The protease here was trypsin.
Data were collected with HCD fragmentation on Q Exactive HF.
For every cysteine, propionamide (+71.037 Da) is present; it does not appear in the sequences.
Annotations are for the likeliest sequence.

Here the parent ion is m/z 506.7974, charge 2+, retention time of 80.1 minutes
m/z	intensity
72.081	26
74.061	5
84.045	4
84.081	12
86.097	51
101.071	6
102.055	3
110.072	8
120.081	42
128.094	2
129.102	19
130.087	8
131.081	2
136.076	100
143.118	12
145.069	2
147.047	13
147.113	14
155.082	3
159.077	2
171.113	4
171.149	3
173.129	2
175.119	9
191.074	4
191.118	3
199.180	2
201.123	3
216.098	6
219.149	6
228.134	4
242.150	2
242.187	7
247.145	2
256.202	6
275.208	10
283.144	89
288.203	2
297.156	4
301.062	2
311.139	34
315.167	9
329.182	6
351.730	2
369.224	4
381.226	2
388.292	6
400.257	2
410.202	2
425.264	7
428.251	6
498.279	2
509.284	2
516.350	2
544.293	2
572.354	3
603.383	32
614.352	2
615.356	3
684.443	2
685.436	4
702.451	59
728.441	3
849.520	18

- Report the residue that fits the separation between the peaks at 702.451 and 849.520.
  The residue mass of phenylalanine (F) is 147.068, which matches the gap of 147.069.

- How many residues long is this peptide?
  8 amino acid residues.

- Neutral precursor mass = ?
  Multiplying (m/z − 1.00728) by 2 gives a neutral mass of 1011.580 Da.

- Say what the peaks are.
  147.113 y1 +K
275.208 y2 +K
388.292 y3 +L
516.350 y4 +Q
603.383 y5 +S
702.451 y6 +V
351.730 y6^2
849.520 y7 +F
425.264 y7^2
311.139 b2 +YF
129.102 y1-H2O
130.087 y1-NH3
684.443 y6-H2O
283.144 a2
498.279 precursor-NH3^2
216.098 int. SQ
219.149 int. FV-CO
242.150 int. QL
242.187 int. LK
247.145 int. FV
297.156 int. VSQ-H2O
315.167 int. VSQ
329.182 int. SQL
428.251 int. VSQL
72.081 Imm-V
84.045 Imm-Q-NH3
84.081 Imm-K-NH3
86.097 Imm-L/I
101.071 Imm-Q
120.081 Imm-F
136.076 Imm-Y

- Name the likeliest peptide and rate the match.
  YFVSQLKK
Confidence in the match: 0.99
Other candidates: none in contention

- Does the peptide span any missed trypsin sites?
  1; cleavage was missed after K7.